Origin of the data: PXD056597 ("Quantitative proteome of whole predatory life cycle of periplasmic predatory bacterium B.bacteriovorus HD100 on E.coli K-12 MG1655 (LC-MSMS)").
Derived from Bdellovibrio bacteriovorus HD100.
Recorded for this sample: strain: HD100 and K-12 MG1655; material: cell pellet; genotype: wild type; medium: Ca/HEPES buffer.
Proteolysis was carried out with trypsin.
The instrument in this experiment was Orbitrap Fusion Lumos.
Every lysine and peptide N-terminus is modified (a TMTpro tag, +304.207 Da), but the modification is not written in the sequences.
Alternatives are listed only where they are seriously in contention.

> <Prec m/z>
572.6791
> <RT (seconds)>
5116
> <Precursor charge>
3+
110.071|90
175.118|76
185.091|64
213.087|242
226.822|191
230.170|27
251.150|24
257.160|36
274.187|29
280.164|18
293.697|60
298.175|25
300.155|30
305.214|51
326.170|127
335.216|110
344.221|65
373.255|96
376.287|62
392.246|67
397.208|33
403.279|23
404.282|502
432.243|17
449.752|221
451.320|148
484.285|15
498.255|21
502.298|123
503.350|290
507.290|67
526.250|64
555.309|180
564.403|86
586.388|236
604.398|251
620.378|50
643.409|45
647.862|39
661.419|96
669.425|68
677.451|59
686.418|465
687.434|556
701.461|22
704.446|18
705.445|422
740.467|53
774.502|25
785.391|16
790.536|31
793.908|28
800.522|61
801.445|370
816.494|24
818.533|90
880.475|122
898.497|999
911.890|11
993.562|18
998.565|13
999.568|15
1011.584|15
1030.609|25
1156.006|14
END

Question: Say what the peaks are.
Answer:
- y1, 175.118
- y2, 274.187
- y3, 373.255
- y4, 502.298
- y6, 686.418
- y7, 801.445
- y8, 898.497
- y8++, 449.752
- y9, 1011.584
- b1, 404.282
- b2, 503.350
- b3, 604.398
- b4, 705.445
- b5, 818.533
- b7, 1030.609
- y2-NH3, 257.160
- y4-H2O, 484.285
- y9-H2O, 993.562
- b3-H2O, 586.388
- b4-H2O, 687.434
- b5-H2O, 800.522
- a1, 376.287
- a4, 677.451
- a5, 790.536
- internal PD-CO, 185.091
- internal PD, 213.087
- internal DIA, 300.155
- internal LPD, 326.170
- internal PDIA, 397.208
- internal PDIAE, 526.250
- whole tag, 305.214

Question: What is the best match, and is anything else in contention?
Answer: VVTTLPDIAEVVR [0.99]

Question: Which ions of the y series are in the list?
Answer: y1, y2, y3, y4, y6, y7, y8 and y9.